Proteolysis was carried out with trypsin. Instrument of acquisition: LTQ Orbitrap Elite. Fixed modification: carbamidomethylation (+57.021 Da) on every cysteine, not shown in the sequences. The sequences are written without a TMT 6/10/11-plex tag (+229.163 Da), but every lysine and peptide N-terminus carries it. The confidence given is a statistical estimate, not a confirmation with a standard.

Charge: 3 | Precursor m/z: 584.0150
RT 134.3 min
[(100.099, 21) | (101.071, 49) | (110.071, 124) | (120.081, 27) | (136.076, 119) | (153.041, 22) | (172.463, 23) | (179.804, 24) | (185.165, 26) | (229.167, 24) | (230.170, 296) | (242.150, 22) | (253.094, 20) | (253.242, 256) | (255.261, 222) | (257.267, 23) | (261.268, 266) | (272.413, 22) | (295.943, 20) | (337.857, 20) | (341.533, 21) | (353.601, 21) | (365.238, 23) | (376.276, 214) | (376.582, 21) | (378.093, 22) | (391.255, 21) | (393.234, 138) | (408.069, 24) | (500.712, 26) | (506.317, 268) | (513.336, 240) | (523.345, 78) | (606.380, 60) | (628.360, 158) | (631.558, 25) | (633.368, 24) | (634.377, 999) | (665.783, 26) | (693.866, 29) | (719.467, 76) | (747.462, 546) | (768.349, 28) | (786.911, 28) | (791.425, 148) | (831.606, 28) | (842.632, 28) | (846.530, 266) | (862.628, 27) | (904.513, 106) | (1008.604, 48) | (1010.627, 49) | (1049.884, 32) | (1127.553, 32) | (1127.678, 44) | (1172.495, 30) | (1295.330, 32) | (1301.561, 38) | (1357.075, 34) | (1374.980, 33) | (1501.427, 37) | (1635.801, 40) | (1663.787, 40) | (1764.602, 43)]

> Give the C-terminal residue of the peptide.
K = lysine.

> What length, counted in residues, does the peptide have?
Number of residues: 10.

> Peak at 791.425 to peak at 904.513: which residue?
A residue mass of 113.084, that of leucine or isoleucine (L/I), matches the observed gap of 113.088.

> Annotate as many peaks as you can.
376.276: y1 +K
513.336: y2 +H
628.360: y3 +D
791.425: y4 +Y
904.513: y5 +I
393.234: b1 +Y
506.317: b2 +I
634.377: b3 +Q
747.462: b4 +I
846.530: b5 +V
365.238: a1
606.380: a3
719.467: a4
242.150: int(IQ)
253.094: int(DH)
101.071: imm(Q)
110.071: imm(H)
136.076: imm(Y)
230.170: cleaved tag

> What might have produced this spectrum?
YIQIVIYDHK
How sure: firm
Next best: none found